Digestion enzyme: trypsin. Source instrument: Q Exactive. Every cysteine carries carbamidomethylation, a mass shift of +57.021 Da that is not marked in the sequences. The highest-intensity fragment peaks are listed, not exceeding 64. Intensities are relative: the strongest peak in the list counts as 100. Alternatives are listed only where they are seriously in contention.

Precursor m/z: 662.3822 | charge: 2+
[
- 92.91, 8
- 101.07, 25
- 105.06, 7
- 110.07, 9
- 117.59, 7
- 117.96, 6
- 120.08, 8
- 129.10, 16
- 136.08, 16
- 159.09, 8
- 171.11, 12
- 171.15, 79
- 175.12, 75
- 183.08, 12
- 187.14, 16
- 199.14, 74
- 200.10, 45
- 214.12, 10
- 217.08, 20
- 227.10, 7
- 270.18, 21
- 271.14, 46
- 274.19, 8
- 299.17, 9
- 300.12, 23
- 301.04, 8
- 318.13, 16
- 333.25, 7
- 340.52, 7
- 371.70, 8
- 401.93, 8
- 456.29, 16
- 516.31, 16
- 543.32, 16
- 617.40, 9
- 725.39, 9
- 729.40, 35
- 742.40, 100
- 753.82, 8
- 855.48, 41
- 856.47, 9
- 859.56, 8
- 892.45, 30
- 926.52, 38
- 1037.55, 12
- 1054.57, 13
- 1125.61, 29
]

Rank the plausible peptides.
VVAQALPELLDR (secure, 99%)

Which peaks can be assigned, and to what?
101.07 -> Imm-Q, 171.11 -> int. VA, 171.15 -> a2, 175.12 -> y1, 199.14 -> b2, 200.10 -> int. AQ, 227.10 -> int. PE, 270.18 -> b3, 271.14 -> int. AQA, 299.17 -> int. VAQ, 371.70 -> y6^2, 516.31 -> y4, 725.39 -> y6-17, 742.40 -> y6, 855.48 -> y7, 926.52 -> y8, 1037.55 -> y9-17, 1054.57 -> y9, 1125.61 -> y10
Likely interfering peptide: TDTLYWSPALR (2+), giving 217.08 -> b2, 318.13 -> b3, 456.29 -> y4, 543.32 -> y5, 729.40 -> y6